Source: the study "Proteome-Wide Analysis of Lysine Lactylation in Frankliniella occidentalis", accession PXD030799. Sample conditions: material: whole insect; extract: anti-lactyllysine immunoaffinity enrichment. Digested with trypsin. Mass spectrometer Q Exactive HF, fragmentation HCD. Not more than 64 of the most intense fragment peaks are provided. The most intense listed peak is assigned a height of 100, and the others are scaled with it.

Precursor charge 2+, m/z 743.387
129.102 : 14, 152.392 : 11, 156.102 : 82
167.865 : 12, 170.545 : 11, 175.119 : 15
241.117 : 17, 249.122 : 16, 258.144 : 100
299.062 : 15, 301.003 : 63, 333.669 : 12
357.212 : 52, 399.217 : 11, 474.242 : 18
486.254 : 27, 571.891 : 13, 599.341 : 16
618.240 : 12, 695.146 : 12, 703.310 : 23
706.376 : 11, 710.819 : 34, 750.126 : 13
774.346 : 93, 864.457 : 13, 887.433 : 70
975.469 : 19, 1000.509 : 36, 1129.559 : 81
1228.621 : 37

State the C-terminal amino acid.
R = arginine.

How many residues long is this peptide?
Residue count: 13.

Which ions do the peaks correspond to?
- 175.12: y1+
- 241.12: b2-NH3+
- 258.14: b2+
- 357.21: b3+
- 474.24: y4+
- 486.25: b4+
- 599.34: b5+
- 703.31: y6+
- 774.35: y7+
- 887.43: y8+
- 1000.51: y9+
- 1129.56: y10+
- 1228.62: y11+

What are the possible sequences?
GK(lac)VEIIANDQGNR
Est. probability: 90%

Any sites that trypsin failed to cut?
Missed cleavages: none.

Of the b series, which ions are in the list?
b2, b3, b4 and b5.

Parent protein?
Heat shock 70 kDa protein cognate 4 (LOC113213145, A0A6J1T8A0, Frankliniella occidentalis), residues 23 to 35 (other genes whose proteins hold it: 11).

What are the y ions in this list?
y1, y4, y6, y7, y8, y9, y10 and y11.